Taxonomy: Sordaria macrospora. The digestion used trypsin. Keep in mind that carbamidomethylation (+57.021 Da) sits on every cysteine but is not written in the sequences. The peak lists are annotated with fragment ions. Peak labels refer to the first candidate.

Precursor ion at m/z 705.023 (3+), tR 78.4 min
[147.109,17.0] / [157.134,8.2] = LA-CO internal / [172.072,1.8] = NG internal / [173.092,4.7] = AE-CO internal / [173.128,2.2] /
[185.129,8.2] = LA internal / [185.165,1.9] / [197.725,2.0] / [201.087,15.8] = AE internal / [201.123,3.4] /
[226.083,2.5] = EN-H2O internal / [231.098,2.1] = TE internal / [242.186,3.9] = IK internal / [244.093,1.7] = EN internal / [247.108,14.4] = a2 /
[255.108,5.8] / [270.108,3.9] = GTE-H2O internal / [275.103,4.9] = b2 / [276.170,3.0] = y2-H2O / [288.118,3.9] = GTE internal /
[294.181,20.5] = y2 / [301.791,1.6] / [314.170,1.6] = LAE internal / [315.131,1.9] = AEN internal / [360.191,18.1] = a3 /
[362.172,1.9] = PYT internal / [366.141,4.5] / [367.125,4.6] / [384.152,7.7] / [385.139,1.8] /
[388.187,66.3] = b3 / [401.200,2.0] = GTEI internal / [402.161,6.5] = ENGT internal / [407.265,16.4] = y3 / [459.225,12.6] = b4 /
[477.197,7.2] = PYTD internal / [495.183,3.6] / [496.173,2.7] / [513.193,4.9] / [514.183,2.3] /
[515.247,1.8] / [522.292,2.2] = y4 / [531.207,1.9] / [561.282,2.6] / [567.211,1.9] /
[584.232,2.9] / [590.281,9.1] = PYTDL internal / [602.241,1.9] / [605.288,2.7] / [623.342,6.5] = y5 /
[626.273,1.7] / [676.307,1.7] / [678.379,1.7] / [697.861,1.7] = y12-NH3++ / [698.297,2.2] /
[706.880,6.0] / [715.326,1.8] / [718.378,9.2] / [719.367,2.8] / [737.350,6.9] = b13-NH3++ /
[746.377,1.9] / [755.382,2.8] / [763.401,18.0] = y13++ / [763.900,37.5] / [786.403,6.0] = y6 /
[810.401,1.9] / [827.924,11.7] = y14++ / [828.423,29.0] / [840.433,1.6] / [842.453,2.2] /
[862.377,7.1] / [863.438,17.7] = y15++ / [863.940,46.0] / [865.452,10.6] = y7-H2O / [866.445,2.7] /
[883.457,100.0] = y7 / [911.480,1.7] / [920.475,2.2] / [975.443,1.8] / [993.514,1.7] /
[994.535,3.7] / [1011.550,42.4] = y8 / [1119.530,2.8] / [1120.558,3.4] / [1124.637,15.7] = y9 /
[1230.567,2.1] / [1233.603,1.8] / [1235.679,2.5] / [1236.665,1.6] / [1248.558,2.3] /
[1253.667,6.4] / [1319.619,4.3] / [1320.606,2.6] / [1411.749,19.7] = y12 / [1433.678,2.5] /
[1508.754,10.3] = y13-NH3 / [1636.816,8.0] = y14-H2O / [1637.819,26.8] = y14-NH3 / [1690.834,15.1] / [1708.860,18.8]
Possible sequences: {"[Gln->pyro-Glu]-QYLAENGTEIKPYTDLFK": 0.99}
Modified residues: cyclisation to pyroglutamate on the N-terminus | Calculated mass: 2112.0415 Da | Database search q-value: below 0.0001 | Organism: Sordaria macrospora | Order not fixed by the main ion series: Q1-Y2, G7-E9, F17-K18